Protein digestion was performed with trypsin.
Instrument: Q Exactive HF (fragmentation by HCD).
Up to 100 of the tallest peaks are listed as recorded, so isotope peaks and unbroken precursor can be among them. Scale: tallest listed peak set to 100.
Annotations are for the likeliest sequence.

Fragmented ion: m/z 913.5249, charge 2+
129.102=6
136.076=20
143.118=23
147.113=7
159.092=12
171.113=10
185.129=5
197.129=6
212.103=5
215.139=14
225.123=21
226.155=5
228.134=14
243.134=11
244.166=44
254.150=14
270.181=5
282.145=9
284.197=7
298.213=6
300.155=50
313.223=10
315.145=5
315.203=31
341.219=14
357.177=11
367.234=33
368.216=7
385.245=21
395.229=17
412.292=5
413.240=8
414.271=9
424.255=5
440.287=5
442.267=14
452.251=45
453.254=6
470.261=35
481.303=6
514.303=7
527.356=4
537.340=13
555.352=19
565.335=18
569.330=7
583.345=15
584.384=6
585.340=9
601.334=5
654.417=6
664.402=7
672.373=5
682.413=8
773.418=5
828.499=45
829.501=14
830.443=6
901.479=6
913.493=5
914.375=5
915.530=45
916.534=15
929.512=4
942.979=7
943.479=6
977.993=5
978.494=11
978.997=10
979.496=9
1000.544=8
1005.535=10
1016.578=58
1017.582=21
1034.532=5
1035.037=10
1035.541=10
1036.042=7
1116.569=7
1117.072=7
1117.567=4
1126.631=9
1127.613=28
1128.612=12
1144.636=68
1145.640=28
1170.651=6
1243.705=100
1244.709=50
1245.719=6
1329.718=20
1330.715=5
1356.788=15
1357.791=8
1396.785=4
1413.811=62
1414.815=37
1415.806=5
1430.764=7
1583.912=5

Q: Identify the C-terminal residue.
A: Lysine, written K.

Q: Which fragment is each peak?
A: 147.11 y1, 244.17 y2, 315.20 y3, 414.27 y4, 527.36 y5, 828.50 y8, 915.53 y9, 1016.58 y10, 1144.64 y11, 1243.71 y12, 1356.79 y13, 1413.81 y14, 1583.91 y16, 243.13 b2, 300.16 b3, 413.24 b4, 470.26 b5, 583.35 b6, 682.41 b7, 129.10 y1-H2O, 226.16 y2-H2O, 1126.63 y11-H2O, 1127.61 y11-NH3, 1396.79 y14-NH3, 225.12 b2-H2O, 282.15 b3-H2O, 395.23 b4-H2O, 452.25 b5-H2O, 565.34 b6-H2O, 664.40 b7-H2O, 215.14 a2, 385.25 a4, 442.27 a5, 555.35 a6, 654.42 a7, 143.12 int LG-CO, 171.11 int LG, 228.13 int VQ, 270.18 int GIV, 284.20 int LGI, 341.22 int IVQ, 514.30 int PFGLV, 585.34 int PFGLVA, 453.25 b5-H2O M+1, 829.50 y8 M+1, 916.53 y9 M+1, 1017.58 y10 M+1, 1128.61 y11-NH3 M+1, 1145.64 y11 M+1, 1244.71 y12 M+1, 1245.72 y12 M+2, 1357.79 y13 M+1, 1414.82 y14 M+1

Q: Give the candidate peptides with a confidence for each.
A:
1) ELGIGIVQTSPFGLVAPK, high

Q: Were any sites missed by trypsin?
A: None present.